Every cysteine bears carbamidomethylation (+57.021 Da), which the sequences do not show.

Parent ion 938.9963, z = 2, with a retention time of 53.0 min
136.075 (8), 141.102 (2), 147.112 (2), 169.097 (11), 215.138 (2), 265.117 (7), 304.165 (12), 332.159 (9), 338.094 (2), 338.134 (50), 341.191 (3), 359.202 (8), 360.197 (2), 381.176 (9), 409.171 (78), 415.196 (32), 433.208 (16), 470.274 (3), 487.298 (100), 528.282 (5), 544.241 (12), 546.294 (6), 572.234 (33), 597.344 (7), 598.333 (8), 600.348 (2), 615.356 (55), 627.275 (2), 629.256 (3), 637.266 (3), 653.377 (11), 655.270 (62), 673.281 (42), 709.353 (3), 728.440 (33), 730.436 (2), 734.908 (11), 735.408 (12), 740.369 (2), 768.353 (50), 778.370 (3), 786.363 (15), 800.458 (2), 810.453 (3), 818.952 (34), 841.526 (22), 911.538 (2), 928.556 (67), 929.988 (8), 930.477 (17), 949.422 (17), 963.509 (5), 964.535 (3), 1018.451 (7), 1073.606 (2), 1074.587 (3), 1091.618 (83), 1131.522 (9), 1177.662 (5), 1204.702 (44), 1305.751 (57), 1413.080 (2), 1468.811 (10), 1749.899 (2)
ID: [Gln->pyro-Glu]-QEPAYTLYSLIQPSRK
Chance of being right: 0.99
Chemical formula: C86H133N21O26 | Precursor mass error: +2.7 ppm | Organism: Homo sapiens
Assignments: 136.075 Imm-Y | 141.102 int PA-CO | 147.112 y1 | 169.097 int PA | 215.138 int TL | 265.117 int YT | 332.159 int PAY | 338.134 b3 | 341.191 int PSR | 381.176 a4 | 409.171 b4 | 433.208 int PAYT | 470.274 y4-NH3 | 487.298 y4 | 544.241 a5 | 546.294 int PAYTL | 572.234 b5 | 597.344 y5-H2O | 598.333 y5-NH3 | 615.356 y5 | 653.377 y11++ | 655.270 b6-H2O | 673.281 b6 | 709.353 int PAYTLY | 728.440 y6 | 734.908 y12++ | 735.408 y12++ isotope | 768.353 b7-H2O | 786.363 b7 | 818.952 y14++ | 841.526 y7 | 928.556 y8 | 929.988 prec-H2O++ | 930.477 prec-NH3++ | 949.422 b8 | 1018.451 b9-H2O | 1073.606 y9-H2O | 1074.587 y9-NH3 | 1091.618 y9 | 1204.702 y10 | 1305.751 y11 | 1468.811 y12

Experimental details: Sample: Homo sapiens. Fragment ions were generated by HCD.